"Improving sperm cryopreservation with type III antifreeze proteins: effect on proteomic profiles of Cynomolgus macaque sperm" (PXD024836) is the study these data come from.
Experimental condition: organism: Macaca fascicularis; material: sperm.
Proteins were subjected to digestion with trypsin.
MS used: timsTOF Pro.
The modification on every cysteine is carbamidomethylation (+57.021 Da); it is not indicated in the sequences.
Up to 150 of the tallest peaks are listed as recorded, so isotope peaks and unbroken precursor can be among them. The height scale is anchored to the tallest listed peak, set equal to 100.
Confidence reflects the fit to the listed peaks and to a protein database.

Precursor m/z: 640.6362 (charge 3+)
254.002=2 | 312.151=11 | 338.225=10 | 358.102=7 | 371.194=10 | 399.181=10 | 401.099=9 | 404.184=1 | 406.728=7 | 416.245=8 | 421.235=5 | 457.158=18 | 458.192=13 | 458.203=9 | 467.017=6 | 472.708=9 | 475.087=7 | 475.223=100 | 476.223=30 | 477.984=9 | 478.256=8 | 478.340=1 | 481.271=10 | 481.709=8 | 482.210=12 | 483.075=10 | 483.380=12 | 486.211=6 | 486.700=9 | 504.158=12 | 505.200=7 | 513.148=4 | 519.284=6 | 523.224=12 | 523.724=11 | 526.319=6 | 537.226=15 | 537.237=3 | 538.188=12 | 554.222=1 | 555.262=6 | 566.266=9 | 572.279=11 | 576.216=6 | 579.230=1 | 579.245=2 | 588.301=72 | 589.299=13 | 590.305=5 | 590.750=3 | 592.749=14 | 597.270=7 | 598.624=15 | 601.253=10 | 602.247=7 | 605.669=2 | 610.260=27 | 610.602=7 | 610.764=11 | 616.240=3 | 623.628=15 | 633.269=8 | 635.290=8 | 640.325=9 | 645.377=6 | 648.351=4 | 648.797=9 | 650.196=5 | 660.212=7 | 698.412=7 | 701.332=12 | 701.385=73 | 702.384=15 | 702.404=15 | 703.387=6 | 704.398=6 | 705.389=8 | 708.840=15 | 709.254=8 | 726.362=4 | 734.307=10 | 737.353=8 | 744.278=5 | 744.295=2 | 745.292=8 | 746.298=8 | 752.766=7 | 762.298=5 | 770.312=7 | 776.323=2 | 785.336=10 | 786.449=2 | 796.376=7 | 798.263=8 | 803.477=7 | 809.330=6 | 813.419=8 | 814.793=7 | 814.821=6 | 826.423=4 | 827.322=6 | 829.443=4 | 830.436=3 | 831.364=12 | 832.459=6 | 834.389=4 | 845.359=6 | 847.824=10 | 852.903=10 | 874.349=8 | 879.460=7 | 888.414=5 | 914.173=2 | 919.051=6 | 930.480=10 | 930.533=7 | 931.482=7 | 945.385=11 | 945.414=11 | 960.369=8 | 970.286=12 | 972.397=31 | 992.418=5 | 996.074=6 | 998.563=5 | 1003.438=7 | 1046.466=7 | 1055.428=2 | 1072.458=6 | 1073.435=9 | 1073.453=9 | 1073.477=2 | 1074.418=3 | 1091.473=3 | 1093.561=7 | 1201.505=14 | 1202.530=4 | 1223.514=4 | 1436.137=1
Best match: ESISSHEGYTQIIANDR
Reliability: fairly high
Modified residues: none | Monoisotopic mass: 1918.9021 Da | Matched intensity: 41% | Bond coverage: 9 of 16
Ions assigned: 404.184 = y(3); 475.223 = y(4); 588.301 = y(5); 701.385 = y(6); 829.443 = y(7); 930.480 = y(8); 1093.561 = y(9); 708.840 = y(12) 2+; 770.312 = b(7); 1091.473 = b(10); 610.260 = b(11) 2+; 458.203 = y(4)-NH3; 312.151 = b(3)-H2O; 399.181 = b(4)-H2O; 486.211 = b(5)-H2O; 809.330 = b(8)-H2O; 972.397 = b(9)-H2O; 486.700 = b(9)-H2O 2+; 1073.453 = b(10)-H2O; 537.226 = b(10)-H2O 2+; 1201.505 = b(11)-H2O; 601.253 = b(11)-H2O 2+; 476.223 = y(4) 13C; 589.299 = y(5) 13C; 590.305 = y(5) 13C2; 610.764 = b(11) 2+ 13C; 702.384 = y(6) 13C; 703.387 = y(6) 13C2; 931.482 = y(8) 13C